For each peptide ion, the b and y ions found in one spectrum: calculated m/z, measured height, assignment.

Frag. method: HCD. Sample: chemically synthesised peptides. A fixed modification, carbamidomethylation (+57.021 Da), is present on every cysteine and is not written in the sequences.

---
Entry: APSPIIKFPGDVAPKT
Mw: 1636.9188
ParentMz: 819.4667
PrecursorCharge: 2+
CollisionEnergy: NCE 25
productMz: [169.097,248.160,256.129,345.213,353.182,416.250,466.266,515.319,562.311,579.350,586.837,611.845,647.364,691.906,695.890,707.445,735.422,759.938,783.948,784.420,854.513,931.488,1059.583,1123.615,1172.667,1222.683,1293.720,1382.804,1469.836]
abundance: [8.0,7.0,9.0,100.0,2.0,17.0,12.0,29.0,2.0,20.0,2.0,3.0,5.0,68.0,4.0,13.0,33.0,23.0,18.0,34.0,20.0,24.0,21.0,20.0,11.0,11.0,70.0,6.0,9.0]
ann: ["b2","y2","b3","y3","b4","y4","b5","y5","b11^2","b6","y11^2","b12^2","b13^2","y13^2","b14^2","b7","y14^2","b15^2","y15^2","y8","b8","y9","y10","b11","y11","b12","b13","y13","y14"]

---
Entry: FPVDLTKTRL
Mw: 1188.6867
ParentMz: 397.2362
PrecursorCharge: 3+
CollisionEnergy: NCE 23
productMz: [245.128,366.242,389.251,423.756,459.224,473.290,517.346,521.816,618.393,731.477,846.504]
abundance: [1.0,4.0,3.0,6.0,2.0,21.0,3.0,100.0,3.0,2.0,6.0]
ann: ["b2","y6^2","y3","y7^2","b4","y8^2","y4","y9^2","y5","y6","y7"]

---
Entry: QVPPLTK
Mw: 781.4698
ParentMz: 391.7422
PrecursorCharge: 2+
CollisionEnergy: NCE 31
productMz: [147.113,228.134,229.652,248.160,278.179,361.245,458.297,555.350]
abundance: [14.0,5.0,3.0,17.0,32.0,5.0,44.0,100.0]
ann: ["y1","b2","y4^2","y2","y5^2","y3","y4","y5"]

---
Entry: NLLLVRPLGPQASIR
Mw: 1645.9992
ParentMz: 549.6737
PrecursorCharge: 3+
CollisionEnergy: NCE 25
productMz: [228.134,336.195,341.218,454.302,547.825,597.359,653.901,710.443,766.985,938.542]
abundance: [14.0,1.0,13.0,2.0,7.0,29.0,65.0,100.0,1.0,2.0]
ann: ["b2","y6^2","b3","b4","y10^2","y11^2","y12^2","y13^2","y14^2","y9"]

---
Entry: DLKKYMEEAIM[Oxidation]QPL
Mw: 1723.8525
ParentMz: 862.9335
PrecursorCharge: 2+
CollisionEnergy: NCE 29
productMz: [132.102,229.118,229.155,357.213,485.308,504.249,611.313,617.333,648.372,684.831,748.860,779.412,797.386,908.455,1037.497,1108.534,1221.618,1368.654,1496.749]
abundance: [11.0,5.0,100.0,8.0,5.0,12.0,6.0,4.0,4.0,6.0,17.0,6.0,5.0,6.0,7.0,11.0,16.0,8.0,5.0]
ann: ["y1","b2","y2","y3","b4","y4","b10^2","y5","b5","y11^2","b12^2","b6","b13^2","b7","b8","b9","b10","y11","y12"]

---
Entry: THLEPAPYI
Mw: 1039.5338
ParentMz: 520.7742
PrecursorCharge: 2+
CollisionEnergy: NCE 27
productMz: [132.102,239.114,289.650,295.165,325.169,352.198,373.695,392.218,481.241,578.293,649.330,746.383,909.446]
abundance: [17.0,8.0,3.0,9.0,5.0,9.0,17.0,30.0,26.0,3.0,100.0,3.0,28.0]
ann: ["y1","b2","b5^2","y2","b6^2","b3","b7^2","y3","b4","b5","b6","b7","b8"]

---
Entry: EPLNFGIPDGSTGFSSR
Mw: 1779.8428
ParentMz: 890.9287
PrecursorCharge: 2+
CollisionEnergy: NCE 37
productMz: [175.119,227.103,262.151,340.187,349.183,454.230,496.251,505.731,553.273,654.321,658.320,741.353,798.374,913.401,1010.454,1123.538,1180.559,1327.628,1441.671,1554.755]
abundance: [10.0,4.0,3.0,2.0,3.0,4.0,3.0,2.0,5.0,4.0,4.0,2.0,70.0,6.0,100.0,6.0,22.0,8.0,6.0,3.0]
ann: ["y1","b2","y2","b3","y3","b4","y4","y10^2","y5","y6","b6","y7","y8","y9","y10","y11","y12","y13","y14","y15"]

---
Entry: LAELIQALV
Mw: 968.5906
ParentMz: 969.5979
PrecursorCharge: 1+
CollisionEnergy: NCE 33
productMz: [185.128,231.170,302.207,314.171,427.255,430.266,540.339,668.398,739.435]
abundance: [32.0,4.0,1.0,100.0,69.0,4.0,13.0,7.0,14.0]
ann: ["b2","y2","y3","b3","b4","y4","b5","b6","b7"]